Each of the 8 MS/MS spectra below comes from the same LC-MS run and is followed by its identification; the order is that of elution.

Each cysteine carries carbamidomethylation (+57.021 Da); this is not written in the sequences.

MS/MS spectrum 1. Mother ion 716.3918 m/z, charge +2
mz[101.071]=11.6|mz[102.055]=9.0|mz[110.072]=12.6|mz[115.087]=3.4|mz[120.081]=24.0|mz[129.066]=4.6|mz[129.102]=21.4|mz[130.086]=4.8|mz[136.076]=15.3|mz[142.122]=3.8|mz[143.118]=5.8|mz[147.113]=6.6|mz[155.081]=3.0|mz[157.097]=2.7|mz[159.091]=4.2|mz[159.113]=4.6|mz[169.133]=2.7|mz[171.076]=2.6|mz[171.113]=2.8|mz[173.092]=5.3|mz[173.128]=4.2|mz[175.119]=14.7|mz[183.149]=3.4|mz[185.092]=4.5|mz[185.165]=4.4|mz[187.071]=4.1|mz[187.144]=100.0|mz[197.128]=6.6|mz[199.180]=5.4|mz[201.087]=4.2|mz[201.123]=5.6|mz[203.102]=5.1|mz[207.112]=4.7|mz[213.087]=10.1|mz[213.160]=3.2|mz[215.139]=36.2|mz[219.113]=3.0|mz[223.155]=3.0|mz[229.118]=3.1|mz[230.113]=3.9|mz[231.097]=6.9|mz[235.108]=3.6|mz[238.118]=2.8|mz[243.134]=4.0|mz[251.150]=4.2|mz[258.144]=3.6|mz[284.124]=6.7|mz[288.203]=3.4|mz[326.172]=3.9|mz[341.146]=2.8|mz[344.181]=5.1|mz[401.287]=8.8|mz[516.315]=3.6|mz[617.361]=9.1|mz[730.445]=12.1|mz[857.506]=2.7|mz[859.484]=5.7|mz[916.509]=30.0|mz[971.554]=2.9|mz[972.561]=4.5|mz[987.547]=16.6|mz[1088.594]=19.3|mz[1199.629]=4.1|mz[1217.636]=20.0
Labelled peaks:
101.071 → AG-CO internal
102.055 → immonium E
129.066 → AG internal
155.081 → TA-H2O internal
173.092 → TA internal
175.119 → y1
187.071 → GE internal
187.144 → a2
197.128 → b2-H2O
201.123 → DI-CO internal
203.102 → ET-CO internal
213.087 → ET-H2O internal
215.139 → b2
229.118 → DI internal
230.113 → TAG internal
231.097 → ET internal
243.134 → IE internal
288.203 → y2
326.172 → b3-H2O
344.181 → b3
401.287 → y3
516.315 → y4
617.361 → y5
730.445 → y6
859.484 → y7
916.509 → y8
987.547 → y9
1088.594 → y10
1199.629 → y11-H2O
1217.636 → y11
Assignment: TIETAGELTDIIR, probability 0.99
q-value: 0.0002
Neutral mass: 1430.769 Da

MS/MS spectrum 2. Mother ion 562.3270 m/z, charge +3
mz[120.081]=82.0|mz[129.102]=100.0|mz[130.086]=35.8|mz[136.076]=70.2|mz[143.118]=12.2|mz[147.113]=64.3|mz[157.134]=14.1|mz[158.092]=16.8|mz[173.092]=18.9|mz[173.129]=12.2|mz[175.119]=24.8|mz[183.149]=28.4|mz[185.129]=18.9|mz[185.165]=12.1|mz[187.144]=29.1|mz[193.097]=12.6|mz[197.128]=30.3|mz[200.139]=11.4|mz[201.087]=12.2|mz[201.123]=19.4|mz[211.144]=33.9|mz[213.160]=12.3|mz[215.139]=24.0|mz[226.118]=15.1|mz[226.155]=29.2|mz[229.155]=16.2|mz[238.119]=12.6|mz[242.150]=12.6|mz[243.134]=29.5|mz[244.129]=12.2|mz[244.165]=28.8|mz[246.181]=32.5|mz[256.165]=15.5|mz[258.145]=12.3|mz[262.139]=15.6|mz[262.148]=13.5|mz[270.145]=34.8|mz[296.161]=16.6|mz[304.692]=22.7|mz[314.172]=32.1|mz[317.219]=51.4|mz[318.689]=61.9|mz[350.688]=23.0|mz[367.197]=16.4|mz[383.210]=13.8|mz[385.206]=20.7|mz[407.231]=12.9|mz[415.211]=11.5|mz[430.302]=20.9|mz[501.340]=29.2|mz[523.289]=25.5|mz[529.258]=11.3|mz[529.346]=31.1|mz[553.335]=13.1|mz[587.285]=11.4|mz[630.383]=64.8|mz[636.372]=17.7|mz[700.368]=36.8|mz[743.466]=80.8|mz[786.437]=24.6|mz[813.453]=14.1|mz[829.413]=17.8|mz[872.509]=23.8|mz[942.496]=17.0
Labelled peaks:
129.102 → y1-H2O
130.086 → y1-NH3
147.113 → y1
183.149 → a2
211.144 → b2
229.155 → y2-NH3
246.181 → y2
256.165 → AIA internal
296.161 → IEA-H2O internal
314.172 → IEA internal
317.219 → y3
350.688 → b6(2+)
385.206 → EAIA internal
407.231 → b7(2+)
430.302 → y4
501.340 → y5
553.335 → b5
587.285 → PKDVM[+15.9949] internal
630.383 → y6
636.372 → b6-CH4SO
700.368 → b6
743.466 → y7
786.437 → y14(2+)
813.453 → b7
872.509 → y8
942.496 → b8
Assignment: LPKDVM[+15.9949]LEIEAIAVK, probability 0.99
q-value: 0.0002
Protein match: Putative endoribonuclease L-PSP (RIL182_00607, C7G5B3)
Organism: Roseburia intestinalis
Neutral mass: 1683.959 Da

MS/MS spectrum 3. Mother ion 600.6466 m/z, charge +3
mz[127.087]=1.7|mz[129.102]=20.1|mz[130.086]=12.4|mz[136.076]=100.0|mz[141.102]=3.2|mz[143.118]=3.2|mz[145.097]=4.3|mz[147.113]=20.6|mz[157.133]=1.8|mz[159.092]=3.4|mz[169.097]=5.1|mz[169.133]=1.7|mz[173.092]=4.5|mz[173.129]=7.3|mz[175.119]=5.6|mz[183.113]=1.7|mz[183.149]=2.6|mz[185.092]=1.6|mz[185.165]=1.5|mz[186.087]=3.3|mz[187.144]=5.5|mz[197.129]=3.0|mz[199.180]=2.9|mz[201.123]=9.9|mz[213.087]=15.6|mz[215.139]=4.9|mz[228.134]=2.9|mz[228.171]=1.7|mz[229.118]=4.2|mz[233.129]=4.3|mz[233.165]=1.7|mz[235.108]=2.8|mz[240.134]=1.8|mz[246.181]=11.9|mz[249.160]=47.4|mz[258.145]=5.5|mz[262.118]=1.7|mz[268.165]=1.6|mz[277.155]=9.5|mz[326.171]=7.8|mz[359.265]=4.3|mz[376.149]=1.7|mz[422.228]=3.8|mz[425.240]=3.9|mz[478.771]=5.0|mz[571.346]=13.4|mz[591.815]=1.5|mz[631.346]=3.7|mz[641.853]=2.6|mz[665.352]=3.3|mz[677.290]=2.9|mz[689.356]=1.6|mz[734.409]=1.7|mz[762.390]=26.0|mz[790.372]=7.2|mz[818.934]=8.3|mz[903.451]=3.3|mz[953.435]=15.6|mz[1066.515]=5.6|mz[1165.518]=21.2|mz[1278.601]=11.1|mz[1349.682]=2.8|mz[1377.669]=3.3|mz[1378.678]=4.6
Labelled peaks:
129.102 → y1-H2O
130.086 → y1-NH3
136.076 → immonium Y
147.113 → y1
185.092 → PD-CO internal
201.123 → DI-CO internal
213.087 → PD internal
228.171 → y2-H2O
229.118 → DI internal
246.181 → y2
249.160 → a2
277.155 → b2
326.171 → PDI internal
359.265 → y3
376.149 → YPD internal
425.240 → PDIV internal
571.346 → y5
631.346 → y10(2+)
734.409 → y6
762.390 → y12(2+)
818.934 → y13(2+)
953.435 → b7
1066.515 → b8
Assignment: YLFDREEIYPDIVK, probability 0.99
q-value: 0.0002
Protein match: Peptidase C39-like domain-containing protein (RIL182_02822, C7GGI3)
Organism: Roseburia intestinalis
Neutral mass: 1798.918 Da

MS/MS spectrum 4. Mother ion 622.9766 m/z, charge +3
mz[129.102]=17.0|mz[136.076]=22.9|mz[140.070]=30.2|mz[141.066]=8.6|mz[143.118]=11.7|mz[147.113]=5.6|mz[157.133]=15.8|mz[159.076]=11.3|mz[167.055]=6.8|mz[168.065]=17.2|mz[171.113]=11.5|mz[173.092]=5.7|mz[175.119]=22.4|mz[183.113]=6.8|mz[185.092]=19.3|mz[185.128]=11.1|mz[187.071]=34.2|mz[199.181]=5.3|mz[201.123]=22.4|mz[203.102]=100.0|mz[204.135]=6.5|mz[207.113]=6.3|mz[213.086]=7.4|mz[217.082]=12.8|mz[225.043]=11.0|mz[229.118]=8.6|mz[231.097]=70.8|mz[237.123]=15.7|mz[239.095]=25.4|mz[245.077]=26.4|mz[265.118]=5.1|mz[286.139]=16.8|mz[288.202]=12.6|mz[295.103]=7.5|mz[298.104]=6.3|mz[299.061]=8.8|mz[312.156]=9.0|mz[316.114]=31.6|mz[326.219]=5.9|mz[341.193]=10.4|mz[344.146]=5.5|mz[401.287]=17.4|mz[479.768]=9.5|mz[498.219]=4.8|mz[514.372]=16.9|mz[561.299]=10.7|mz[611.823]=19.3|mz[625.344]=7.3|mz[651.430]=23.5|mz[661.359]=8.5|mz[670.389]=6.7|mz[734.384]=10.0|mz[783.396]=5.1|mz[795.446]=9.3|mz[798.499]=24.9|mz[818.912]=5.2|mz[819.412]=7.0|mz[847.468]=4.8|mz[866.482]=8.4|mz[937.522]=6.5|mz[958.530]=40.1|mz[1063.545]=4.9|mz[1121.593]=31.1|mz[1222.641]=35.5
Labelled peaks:
136.076 → immonium Y
159.076 → AD-CO internal
175.119 → y1
183.113 → VT-H2O internal
187.071 → AD internal
201.123 → VT internal
203.102 → a2
213.086 → b2-H2O
217.082 → DE-CO internal
229.118 → EV internal
231.097 → b2
237.123 → TY-CO internal
245.077 → DE internal
265.118 → TY internal
288.202 → y2
298.104 → EAD-H2O internal
316.114 → EAD internal
326.219 → y5(2+)
344.146 → DEV internal
401.287 → y3
479.768 → y7(2+)
514.372 → y4
561.299 → y8(2+)
611.823 → y9(2+)
651.430 → y5
661.359 → y10(2+)
783.396 → y12(2+)
798.499 → y6
818.912 → y13(2+)
819.412 → y13(2+) 13C
958.530 → y7
1121.593 → y8
1222.641 → y9
Assignment: TEADEVTYCFHIILR, probability 0.99
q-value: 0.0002
Protein match: Metal-dependent carboxypeptidase (ypwA, C7G902)
Organism: Roseburia intestinalis
Neutral mass: 1865.908 Da

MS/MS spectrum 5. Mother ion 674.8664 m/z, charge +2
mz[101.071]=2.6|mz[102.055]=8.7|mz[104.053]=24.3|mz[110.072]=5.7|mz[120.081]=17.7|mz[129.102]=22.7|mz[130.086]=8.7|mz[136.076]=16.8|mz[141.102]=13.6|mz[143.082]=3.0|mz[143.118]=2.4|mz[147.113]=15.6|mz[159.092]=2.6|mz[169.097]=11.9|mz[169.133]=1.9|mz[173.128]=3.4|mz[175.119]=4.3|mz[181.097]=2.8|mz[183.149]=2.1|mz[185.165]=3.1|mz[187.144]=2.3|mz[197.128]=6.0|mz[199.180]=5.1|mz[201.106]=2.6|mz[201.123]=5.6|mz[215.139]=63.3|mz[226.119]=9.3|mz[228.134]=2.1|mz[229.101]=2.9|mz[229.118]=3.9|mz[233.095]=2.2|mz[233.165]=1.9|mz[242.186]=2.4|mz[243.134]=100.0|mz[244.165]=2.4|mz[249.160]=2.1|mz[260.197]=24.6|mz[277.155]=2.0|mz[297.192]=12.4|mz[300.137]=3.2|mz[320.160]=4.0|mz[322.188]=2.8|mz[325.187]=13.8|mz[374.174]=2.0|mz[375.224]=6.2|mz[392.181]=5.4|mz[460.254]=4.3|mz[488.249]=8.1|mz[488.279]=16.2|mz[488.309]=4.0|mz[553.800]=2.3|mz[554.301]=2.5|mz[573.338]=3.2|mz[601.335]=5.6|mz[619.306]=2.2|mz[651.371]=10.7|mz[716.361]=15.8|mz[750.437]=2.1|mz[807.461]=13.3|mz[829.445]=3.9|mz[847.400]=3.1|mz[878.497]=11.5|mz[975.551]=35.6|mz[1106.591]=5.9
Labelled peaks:
102.055 → immonium E
104.053 → immonium M
129.102 → y1-H2O
130.086 → y1-NH3
136.076 → immonium Y
141.102 → PA-CO internal
147.113 → y1
169.097 → PA internal
201.106 → MP-CO internal
201.123 → ID-CO internal
215.139 → a2
226.119 → PAG internal
228.134 → AGV internal
229.101 → MP internal
229.118 → ID internal
242.186 → y2-H2O
243.134 → b2
249.160 → YI-CO internal
260.197 → y2
277.155 → YI internal
300.137 → MPA internal
320.160 → GVY internal
325.187 → PAGV internal
374.174 → b3
375.224 → y3
392.181 → YID internal
488.249 → PAGVY internal
488.279 → y9(2+)
488.309 → y4
553.800 → y10(2+)
554.301 → y10(2+) 13C
601.335 → PAGVYI internal
651.371 → y5
750.437 → y6
807.461 → y7
878.497 → y8
975.551 → y9
1106.591 → y10
Assignment: LEMPAGVYIDIK, probability 0.99
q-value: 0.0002
Protein match: Small ribosomal subunit protein uS10 (rpsJ, C7GD06)
Organism: Roseburia intestinalis
Neutral mass: 1347.718 Da

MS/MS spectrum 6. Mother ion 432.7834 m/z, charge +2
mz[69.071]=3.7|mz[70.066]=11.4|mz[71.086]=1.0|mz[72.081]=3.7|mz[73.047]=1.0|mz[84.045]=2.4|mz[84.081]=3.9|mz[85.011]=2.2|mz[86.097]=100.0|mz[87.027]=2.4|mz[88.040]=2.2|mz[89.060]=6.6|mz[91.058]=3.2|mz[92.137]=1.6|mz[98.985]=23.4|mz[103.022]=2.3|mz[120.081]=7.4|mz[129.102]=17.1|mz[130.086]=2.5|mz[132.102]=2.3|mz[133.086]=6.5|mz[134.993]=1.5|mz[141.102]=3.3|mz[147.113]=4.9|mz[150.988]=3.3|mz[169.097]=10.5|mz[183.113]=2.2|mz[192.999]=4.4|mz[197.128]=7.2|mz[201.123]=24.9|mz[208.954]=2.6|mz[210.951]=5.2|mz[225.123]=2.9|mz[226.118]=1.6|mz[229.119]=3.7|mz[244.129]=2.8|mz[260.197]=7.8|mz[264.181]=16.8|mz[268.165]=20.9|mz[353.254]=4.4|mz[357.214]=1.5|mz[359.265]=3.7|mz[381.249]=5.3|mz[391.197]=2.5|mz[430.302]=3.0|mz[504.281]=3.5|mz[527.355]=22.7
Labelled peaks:
70.066 → immonium P
72.081 → immonium V
84.045 → a1
84.081 → immonium K-NH3
86.097 → immonium L/I
129.102 → y1-H2O
130.086 → y1-NH3
141.102 → PA-CO internal
147.113 → y1
169.097 → PA internal
197.128 → a2
225.123 → b2
260.197 → y2
264.181 → y5(2+)
268.165 → PAV internal
359.265 → y3
381.249 → IPAV internal
430.302 → y4
527.355 → y5
Assignment: [-17.0265]-QIIPAVIK, probability 0.99
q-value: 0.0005
Protein match: Glutamate--ammonia ligase, catalytic domain protein (glnA, C7G5D7)
Organism: Roseburia intestinalis
Neutral mass: 863.552 Da

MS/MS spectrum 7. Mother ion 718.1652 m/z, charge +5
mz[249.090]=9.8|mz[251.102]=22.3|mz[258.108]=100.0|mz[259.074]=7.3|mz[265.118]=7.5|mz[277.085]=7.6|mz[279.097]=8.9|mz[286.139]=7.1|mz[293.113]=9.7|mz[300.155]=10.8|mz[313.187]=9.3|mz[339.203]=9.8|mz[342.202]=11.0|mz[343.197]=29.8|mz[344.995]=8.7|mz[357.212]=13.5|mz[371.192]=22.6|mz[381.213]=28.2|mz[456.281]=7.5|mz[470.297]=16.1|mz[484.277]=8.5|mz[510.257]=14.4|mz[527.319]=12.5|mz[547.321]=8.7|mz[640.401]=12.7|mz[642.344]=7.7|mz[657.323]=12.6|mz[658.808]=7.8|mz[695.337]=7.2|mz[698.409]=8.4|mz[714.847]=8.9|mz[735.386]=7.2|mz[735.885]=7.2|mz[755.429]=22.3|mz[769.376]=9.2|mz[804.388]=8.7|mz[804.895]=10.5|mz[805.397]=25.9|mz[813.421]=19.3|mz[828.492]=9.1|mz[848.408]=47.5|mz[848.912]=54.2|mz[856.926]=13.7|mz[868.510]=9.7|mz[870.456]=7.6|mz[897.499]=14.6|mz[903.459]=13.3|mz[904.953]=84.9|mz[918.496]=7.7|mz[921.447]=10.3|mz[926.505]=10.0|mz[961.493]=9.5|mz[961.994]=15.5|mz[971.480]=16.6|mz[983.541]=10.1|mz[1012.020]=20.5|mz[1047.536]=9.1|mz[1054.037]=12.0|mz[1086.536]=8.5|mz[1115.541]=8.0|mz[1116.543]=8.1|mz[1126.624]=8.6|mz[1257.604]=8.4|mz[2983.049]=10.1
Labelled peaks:
249.090 → M[+15.9949]T internal
251.102 → DY-CO internal
258.108 → b3
259.074 → EM[+15.9949]-H2O internal
265.118 → YE-CO internal
277.085 → EM[+15.9949] internal
279.097 → DY internal
286.139 → GID internal
293.113 → YE internal
300.155 → ADI internal
342.202 → DIL internal
343.197 → a4
357.212 → LDK internal
371.192 → b4
381.213 → y3
456.281 → a5
470.297 → ILDK internal
484.277 → b5
510.257 → y4
657.323 → y5
769.376 → y12(2+)
804.388 → y6
804.895 → y13(2+)
848.408 → y14(2+)
848.912 → y14(2+) 13C
897.499 → b9
903.459 → y7
904.953 → y15(2+)
961.493 → y16(2+)
961.994 → y16(2+) 13C
1012.020 → y17(2+)
1115.541 → y9
1116.543 → y9 13C
Assignment: AADILDKLGIDYEM[+15.9949]TIISAHREPDVFFEYAK, probability 0.99
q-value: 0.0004
Protein match: N5-carboxyaminoimidazole ribonucleotide mutase (purE, C7G6K0)
Organism: Roseburia intestinalis
Neutral mass: 3585.790 Da

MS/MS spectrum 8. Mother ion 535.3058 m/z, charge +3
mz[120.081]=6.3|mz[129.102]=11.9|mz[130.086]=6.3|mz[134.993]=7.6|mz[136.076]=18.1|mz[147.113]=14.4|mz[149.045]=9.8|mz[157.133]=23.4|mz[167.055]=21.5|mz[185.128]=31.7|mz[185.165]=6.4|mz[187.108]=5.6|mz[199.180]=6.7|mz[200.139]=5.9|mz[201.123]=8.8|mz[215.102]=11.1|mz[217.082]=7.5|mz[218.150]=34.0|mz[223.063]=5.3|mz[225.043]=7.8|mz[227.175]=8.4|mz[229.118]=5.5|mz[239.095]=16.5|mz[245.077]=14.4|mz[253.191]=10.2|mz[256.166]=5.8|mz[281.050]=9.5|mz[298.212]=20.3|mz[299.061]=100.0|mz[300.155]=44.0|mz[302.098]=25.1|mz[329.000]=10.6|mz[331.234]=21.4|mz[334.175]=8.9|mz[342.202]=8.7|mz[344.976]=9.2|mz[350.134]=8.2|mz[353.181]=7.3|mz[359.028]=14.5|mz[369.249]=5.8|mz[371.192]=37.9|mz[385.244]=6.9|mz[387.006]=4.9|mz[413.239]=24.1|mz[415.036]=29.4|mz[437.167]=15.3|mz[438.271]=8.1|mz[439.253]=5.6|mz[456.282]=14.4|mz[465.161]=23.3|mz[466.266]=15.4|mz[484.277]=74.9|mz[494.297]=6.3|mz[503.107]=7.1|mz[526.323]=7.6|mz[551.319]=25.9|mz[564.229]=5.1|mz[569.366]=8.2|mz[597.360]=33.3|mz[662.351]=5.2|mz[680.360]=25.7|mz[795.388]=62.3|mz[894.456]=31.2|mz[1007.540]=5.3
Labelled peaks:
129.102 → y1-H2O
130.086 → y1-NH3
136.076 → immonium Y
147.113 → y1
157.133 → a2
185.128 → b2
187.108 → VD-CO internal
199.180 → IL-CO internal
200.139 → y2-H2O
201.123 → y2-NH3
215.102 → VD internal
217.082 → DE-CO internal
218.150 → y2
227.175 → IL internal
229.118 → DI internal
245.077 → DE internal
256.166 → AIA internal
298.212 → b3
300.155 → IAD internal
302.098 → DEG internal
331.234 → y3
334.175 → GYI internal
342.202 → DIL internal
350.134 → EGY internal
369.249 → b4
371.192 → AIAD internal
413.239 → IADI internal
456.282 → a5
465.161 → DEGY internal
466.266 → b5-H2O
484.277 → b5
494.297 → y4
551.319 → y5
569.366 → a6
597.360 → b6
662.351 → y6-H2O
680.360 → y6
795.388 → y7
894.456 → y8
1007.540 → y9
Assignment: IAIADILVDEGYIAK, probability 0.99
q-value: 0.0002
Protein match: Small ribosomal subunit protein uS8 (rpsH, C7GCZ1)
Organism: Roseburia intestinalis
Neutral mass: 1602.896 Da

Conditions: Taxonomy: Roseburia intestinalis L1-82. The study asks how the gut Firmicute Roseburia intestinalis degrades dietary β-mannans. Cultures grown on YCFA with glucose or acetylated galactoglucomannan (AcGGM) as sole carbon source were compared by label-free proteomics of gel-fractionated proteins. Sample conditions: strain: L1-82; genome: PRJNA30005; medium: YCFA with 0.5% acetylated galactoglucomannan; time: mid-exponential phase. The enzyme used for digestion was trypsin. The fragmentation method was HCD, and the measurements were made on Q Exactive.